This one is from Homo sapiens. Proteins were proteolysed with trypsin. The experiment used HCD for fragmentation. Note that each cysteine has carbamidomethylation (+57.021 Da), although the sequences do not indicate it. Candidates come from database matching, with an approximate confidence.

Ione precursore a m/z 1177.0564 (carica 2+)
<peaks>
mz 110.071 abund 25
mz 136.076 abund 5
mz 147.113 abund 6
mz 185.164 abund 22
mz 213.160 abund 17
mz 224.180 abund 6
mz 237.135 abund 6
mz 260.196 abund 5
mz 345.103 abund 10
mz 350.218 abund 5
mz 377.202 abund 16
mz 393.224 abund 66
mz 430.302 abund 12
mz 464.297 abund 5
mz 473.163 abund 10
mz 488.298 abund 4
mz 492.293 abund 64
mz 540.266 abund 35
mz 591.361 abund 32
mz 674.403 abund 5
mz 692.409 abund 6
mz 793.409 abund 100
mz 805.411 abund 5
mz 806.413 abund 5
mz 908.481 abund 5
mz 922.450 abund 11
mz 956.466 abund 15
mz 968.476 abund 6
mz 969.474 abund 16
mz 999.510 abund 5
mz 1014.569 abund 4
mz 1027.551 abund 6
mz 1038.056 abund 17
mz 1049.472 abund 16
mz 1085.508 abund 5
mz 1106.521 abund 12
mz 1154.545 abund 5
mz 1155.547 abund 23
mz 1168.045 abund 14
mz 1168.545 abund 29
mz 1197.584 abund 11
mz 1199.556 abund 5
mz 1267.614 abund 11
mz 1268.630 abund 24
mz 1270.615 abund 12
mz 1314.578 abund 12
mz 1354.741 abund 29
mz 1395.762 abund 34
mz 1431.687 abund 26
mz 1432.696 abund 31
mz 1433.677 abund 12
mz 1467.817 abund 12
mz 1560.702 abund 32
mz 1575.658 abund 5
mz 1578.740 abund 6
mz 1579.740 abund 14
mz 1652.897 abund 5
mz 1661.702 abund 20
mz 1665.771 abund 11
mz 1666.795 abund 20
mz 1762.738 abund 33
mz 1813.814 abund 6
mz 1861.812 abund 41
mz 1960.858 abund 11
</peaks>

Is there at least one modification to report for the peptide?
Yes, record carbamylation on the N-terminus.

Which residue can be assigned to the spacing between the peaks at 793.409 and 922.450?
The distance between the peaks is 129.041, which fits the residue mass of glutamate (E), 129.043.

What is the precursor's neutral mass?
The value is 2352.098 Da, the product of (m/z − 1.00728) and 2.

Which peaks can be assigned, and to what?
147.11 y1 +K, 377.20 y3 +TE, 540.27 y4 +Y, 793.41 y7 +PGV, 922.45 y8 +E, 1085.51 y9 +Y, 1199.56 y10 +N, 1314.58 y11 +D, 1661.70 y14 +SEM, 1762.74 y15 +T, 1861.81 y16 +V, 1960.86 y17 +V, 1049.47 y18^2 +H, 393.22 b3 +[Carbamyl]-VIH, 492.29 b4 +V, 591.36 b5 +V, 692.41 b6 +T, 908.48 b8 +SE, 1154.55 b10 +MD, 1560.70 b13 +NYE, 674.40 b6-H2O, 464.30 a4, 1168.05 precursor-H2O^2, 1168.55 precursor-NH3^2, 237.14 internal HV, 350.22 internal IHV, 110.07 imm H, 136.08 imm Y

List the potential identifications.
[Carbamyl]-VIHVVTSEMDNYEPGVYTEK
Confidence: firm, 99%